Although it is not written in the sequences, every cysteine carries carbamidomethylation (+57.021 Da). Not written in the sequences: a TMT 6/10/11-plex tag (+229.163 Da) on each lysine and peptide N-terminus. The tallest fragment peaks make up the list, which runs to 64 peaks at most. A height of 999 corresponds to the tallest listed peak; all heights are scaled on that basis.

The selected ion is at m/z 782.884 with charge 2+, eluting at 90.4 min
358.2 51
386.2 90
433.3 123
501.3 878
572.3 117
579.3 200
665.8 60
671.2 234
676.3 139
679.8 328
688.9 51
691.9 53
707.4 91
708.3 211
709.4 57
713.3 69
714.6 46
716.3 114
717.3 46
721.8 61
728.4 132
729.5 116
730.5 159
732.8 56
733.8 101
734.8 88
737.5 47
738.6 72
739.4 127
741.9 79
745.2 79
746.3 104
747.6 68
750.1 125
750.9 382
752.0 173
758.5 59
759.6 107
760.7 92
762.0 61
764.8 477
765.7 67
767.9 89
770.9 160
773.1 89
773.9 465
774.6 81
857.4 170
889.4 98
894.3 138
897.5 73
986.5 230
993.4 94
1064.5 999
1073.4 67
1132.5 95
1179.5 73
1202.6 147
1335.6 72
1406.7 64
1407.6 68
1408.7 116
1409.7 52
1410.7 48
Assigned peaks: 579.3 [y5] | 708.3 [y6 +E] | 894.3 [y8 +GE] | 993.4 [y9 +V] | 1064.5 [y10 +A] | 1179.5 [y11 +D] | 386.2 [b2 +GV] | 501.3 [b3 +D] | 572.3 [b4 +A] | 728.4 [b6 +VG] | 857.4 [b7 +E] | 986.5 [b8 +E] | 1073.4 [b9 +S] | 1202.6 [b10 +E] | 679.8 [b11++ +R] | 730.5 [b12++ +T] | 358.2 [a2] | 773.9 [prec-H2O++] | 709.4 [y6 13C]
Peptide matches: {"GVDAVGEESERTS": "confident"}
Chemical formula: C60[13C]4H106N17[15N]O27
Matched intensity: 50%
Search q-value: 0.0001
Organism: Rattus norvegicus
Neutral mass: 1563.753 Da
Order taken from the database: G1-V2

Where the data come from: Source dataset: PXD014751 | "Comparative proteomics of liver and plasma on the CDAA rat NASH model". Sample species: Rattus norvegicus. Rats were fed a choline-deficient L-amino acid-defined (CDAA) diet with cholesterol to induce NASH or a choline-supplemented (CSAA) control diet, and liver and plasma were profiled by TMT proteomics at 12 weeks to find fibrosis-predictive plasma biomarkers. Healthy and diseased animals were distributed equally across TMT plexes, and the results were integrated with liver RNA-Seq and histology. Experimental condition: strain: Han Wistar (RjHan:WI); time: 12 weeks on diet; diet: CDAA and CSAA animals mixed in one TMT plex. Digestion of the proteins employed trypsin. Instrument used: Orbitrap Fusion Lumos. Fragmentation used: CID. Fragments were measured at unit resolution, so match them within 0.5 m/z.